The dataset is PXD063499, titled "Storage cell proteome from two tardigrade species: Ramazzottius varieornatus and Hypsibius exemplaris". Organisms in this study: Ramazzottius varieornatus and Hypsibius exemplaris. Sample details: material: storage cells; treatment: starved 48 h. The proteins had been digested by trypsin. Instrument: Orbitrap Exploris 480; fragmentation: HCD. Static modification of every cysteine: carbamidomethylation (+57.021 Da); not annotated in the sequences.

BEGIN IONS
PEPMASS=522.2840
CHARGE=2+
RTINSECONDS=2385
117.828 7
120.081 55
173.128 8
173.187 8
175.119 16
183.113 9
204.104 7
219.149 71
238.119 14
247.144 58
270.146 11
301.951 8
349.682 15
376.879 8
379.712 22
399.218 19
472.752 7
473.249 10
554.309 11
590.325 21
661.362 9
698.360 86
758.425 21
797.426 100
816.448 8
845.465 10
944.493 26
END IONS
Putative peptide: VFVGSLHER
ID confidence: 95%
Mods: none
Elemental formula: C47H74N14O13
Theoretical neutral mass: 1042.5560 Da
Mass error: -2.4 ppm
Intensity explained: 72%
Bonds covered: 5 of 8
Measured neutral mass: 1042.553 Da
Residues the ladder does not order: G4-S5, L6-E8
Peaks accounted for: 175.12 -> y1, 554.31 -> y4, 698.36 -> y6, 349.68 -> y6(2+), 797.43 -> y7, 399.22 -> y7(2+), 944.49 -> y8, 472.75 -> y8(2+), 247.14 -> b2, 219.15 -> a2, 120.08 -> imm. F